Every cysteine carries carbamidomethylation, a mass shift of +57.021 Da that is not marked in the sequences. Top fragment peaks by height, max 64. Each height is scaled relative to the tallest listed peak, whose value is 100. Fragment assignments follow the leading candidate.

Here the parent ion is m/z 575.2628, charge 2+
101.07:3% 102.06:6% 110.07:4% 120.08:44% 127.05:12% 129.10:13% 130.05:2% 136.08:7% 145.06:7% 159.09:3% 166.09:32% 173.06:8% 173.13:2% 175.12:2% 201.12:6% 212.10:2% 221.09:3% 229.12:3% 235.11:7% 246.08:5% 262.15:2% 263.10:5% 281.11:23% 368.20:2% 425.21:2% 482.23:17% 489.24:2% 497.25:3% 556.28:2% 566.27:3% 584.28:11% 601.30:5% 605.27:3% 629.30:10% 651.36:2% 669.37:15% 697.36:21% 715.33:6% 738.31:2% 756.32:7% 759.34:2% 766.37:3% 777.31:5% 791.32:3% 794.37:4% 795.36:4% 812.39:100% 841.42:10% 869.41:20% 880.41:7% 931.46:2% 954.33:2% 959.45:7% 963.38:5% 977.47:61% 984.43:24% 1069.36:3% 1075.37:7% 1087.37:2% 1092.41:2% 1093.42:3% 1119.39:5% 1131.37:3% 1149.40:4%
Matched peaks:
| m/z | ion |
|---|---|
| 166.09 | y1+ |
| 281.11 | y2+ |
| 766.37 | y6+ |
| 880.41 | y7+ |
| 977.47 | y8+ |
| 173.06 | b2+ |
| 756.32 | b7+ |
| 869.41 | b8+ |
| 984.43 | b9+ |
| 263.10 | y2-H2O+ |
| 959.45 | y8-H2O+ |
| 145.06 | a2+ |
| 841.42 | a8+ |
| 173.13 | int. SL-CO |
| 201.12 | int. SL |
| 212.10 | int. PN |
| 229.12 | int. LD |
| 368.20 | int. PNR |
| 497.25 | int. PNRE |
| 584.28 | int. PNRES |
| 697.36 | int. PNRESL |
| 102.06 | imm. E |
| 120.08 | imm. F |
Proposed peptide: GDPNRESLDF
Match confidence: very strong
Chemical formula: C48H72N14O19
Calculated mass: 1148.5098 Da
Mass error: +1.1 ppm
Matched intensity: 52%
From protein: Islet amyloid polypeptide (Iapp, P12968)
Protein positions: 81-90
Residues whose order the peaks leave open: G1-D2, R5-S7

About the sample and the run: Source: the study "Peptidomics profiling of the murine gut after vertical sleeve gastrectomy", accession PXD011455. The sample material stems from Mus musculus. Experimental condition: extract: 80% acetonitrile supernatant, HLB solid phase extraction, reduced and alkylated peptides. The spectra come from peptides that were not subjected to protease digestion. Measured on Q Exactive.